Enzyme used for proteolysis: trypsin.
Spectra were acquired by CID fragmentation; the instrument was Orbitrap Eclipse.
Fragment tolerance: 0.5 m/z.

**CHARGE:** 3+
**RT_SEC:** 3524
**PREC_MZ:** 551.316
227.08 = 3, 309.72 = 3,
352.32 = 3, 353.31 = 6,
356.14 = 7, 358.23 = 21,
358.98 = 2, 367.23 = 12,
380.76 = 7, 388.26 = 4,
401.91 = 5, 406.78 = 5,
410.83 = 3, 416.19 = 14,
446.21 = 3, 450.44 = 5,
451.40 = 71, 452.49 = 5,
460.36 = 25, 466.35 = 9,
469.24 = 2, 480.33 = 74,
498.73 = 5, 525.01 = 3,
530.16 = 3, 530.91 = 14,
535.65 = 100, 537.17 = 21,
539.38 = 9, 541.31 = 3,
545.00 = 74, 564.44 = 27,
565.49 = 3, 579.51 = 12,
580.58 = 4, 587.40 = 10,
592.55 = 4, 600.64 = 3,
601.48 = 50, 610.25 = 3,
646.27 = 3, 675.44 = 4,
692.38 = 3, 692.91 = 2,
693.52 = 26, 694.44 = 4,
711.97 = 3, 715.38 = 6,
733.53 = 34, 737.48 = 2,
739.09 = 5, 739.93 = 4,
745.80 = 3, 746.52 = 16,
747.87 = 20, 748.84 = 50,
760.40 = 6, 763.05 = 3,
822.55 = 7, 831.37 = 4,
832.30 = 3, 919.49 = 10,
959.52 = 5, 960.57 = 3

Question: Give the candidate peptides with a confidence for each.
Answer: [+304.2071]-M[+15.9949]GHALEEIK[+304.2071]
Match confidence: 0.98

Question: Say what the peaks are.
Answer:
b5(2+)	416.19
y1	451.40
b6(2+)	480.33
b7(2+)	545.00
y2	564.44
y2 iso1	565.49
b3	646.27
y3	693.52
y3 iso1	694.44
y4	822.55
b6	959.52
b6 iso1	960.57

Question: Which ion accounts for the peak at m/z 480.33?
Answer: The peak at m/z 480.33 comes from b6(2+), that is, the first 6 residues (MGHALE), charge 2+.

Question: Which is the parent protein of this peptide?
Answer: KH domain-containing, RNA-binding, signal transduction-associated protein 3 (Khdrbs3, Q9R226), residues 144 to 152.